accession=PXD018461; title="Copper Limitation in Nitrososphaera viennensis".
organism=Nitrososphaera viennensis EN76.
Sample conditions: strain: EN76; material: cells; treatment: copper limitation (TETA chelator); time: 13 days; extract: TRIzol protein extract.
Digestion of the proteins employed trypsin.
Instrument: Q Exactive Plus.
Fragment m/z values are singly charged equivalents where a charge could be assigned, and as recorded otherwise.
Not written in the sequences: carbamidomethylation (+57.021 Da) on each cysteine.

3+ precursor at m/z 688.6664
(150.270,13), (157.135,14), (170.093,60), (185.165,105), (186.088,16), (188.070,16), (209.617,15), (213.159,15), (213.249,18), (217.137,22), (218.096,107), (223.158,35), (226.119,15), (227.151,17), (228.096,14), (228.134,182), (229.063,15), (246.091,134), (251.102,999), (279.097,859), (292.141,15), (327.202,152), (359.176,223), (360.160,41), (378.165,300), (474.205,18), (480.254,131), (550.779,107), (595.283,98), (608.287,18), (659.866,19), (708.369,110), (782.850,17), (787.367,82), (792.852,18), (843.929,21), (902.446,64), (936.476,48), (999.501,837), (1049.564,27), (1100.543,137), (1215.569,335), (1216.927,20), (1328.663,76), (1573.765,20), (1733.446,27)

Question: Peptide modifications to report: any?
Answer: No modifications to list.

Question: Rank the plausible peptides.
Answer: DYVINMIDTPGHIDFTGR, probability 99%

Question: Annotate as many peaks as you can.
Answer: int VI-CO 185.165, int VI 213.159, int NM-CO 218.096, int IN 228.134, int NM 246.091, a2 251.102, b2 279.097, int PGH 292.141, int VIN 327.202, int INM 359.176, b3-H2O 360.160, b3 378.165, int NMID 474.205, y4 480.254, y10++ 550.779, y5 595.283, y11++ 608.287, y6 708.369, y14++ 787.367, y15++ 843.929, y8 902.446, y9 999.501, y10 1100.543, y11 1215.569, y12 1328.663, y14 1573.765

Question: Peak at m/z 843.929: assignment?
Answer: The signal at m/z 843.929 corresponds to y15++, namely the last 15 residues (INMIDTPGHIDFTGR), charge 2+.

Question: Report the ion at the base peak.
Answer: m/z 251.102 is assigned as a2, that is, the first 2 residues (DY), charge 1+, minus CO.